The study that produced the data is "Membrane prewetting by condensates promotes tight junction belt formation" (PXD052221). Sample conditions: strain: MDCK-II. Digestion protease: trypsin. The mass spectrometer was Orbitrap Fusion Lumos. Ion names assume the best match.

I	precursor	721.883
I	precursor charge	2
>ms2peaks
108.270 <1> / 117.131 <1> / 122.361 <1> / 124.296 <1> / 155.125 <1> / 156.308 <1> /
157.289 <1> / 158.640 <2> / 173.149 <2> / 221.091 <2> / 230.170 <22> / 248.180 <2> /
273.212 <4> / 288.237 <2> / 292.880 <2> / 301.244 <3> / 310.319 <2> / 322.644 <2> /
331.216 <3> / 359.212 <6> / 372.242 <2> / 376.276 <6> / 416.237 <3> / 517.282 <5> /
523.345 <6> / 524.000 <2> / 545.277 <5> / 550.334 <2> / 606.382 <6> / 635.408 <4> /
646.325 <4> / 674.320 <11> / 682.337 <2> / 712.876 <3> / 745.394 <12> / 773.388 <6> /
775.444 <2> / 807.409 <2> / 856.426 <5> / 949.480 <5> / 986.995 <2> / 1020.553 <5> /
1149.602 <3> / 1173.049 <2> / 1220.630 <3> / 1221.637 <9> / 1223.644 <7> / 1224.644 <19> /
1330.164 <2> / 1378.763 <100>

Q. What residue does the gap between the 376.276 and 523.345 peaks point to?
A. They sit 147.069 apart, and that matches phenylalanine (F) (residue mass 147.068).

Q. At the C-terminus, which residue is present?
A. K, that is, lysine.

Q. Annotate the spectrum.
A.
376.276: y1 +K[TMT6plex]
523.345: y2 +F
359.212: b1 +[TMT6plex]-E
416.237: b2 +G
545.277: b3 +E
674.320: b4 +E
773.388: b5 +V
606.382: y3-CH4SO
1020.553: y7-CH4SO
856.426: b6-CH4SO
331.216: a1
517.282: a3
646.325: a4
745.394: a5
712.876: precursor-H2O 2+
230.170: tag ion

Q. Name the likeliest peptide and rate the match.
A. [TMT6plex]-EGEEVM[Oxidation]FK[TMT6plex] (very strong, 99%)

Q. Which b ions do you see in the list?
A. b1, b2, b3, b4 and b5.

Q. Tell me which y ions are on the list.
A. y1 and y2.